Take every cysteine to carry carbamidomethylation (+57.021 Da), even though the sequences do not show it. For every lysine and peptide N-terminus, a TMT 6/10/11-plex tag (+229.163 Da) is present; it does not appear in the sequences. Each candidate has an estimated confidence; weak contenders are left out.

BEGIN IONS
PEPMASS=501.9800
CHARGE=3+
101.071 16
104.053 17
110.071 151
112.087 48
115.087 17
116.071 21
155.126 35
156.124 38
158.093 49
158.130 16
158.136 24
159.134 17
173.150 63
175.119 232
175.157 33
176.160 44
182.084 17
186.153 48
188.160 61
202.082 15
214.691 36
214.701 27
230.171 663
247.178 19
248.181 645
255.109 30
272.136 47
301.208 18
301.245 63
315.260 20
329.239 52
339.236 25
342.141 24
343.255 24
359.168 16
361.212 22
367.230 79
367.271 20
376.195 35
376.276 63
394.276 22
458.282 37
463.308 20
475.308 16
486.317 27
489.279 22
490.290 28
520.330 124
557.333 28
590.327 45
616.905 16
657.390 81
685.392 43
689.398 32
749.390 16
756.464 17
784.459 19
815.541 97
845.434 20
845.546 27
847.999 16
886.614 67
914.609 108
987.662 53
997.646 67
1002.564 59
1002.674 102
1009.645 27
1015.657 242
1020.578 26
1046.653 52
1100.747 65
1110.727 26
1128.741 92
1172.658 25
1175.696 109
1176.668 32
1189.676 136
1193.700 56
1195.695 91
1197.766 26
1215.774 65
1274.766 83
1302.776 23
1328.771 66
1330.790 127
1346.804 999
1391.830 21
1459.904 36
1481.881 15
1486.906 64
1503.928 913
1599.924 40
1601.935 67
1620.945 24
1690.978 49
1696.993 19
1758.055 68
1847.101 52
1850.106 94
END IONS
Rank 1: VEKVTISNR
Confidence in the match: 99%
PTMs: only the fixed ones; Calculated monoisotopic mass: 1502.9186 Da; Mass error: -0.3 ppm; Explained intensity: 42%; Backbone bonds with an ion: 8 of 8; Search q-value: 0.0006; Residues the ladder does not order: none
Marked peaks: {"immonium R-NH3": 112.087, "y1-NH3": 158.093, "y1": 175.119, "cleaved tag": 230.171, "y2-NH3": 272.136, "a1": 301.245, "b1": 329.239, "y3-NH3": 359.168, "y3": 376.195, "b2": 458.282, "y4": 489.279, "y5": 590.327, "y6": 689.398, "b3": 815.541, "a4": 886.614, "b4": 914.609, "a5": 987.662, "b5-H2O": 997.646, "b5": 1015.657, "y7": 1046.653, "a6": 1100.747, "b6-H2O": 1110.727, "b6": 1128.741, "y8": 1175.696, "b7-H2O": 1197.766, "b7": 1215.774, "p": 1503.928}

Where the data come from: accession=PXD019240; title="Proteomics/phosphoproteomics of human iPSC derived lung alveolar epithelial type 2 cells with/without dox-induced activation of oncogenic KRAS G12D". Organism of origin: Homo sapiens. Conditions of this sample: strain: iPSC line with NKX2-1 GFP and SFTPC tdTomato reporters; material: iPSC-derived alveolar epithelial type 2 cells; genotype: doxycycline-inducible KRAS G12D in AAVS1; extract: whole proteome; tmt mix: doxycycline vs vehicle. Proteolysis was carried out with trypsin. Instrument: Q Exactive HF-X. Fragments with a clear isotope pattern were recalculated as singly charged ions.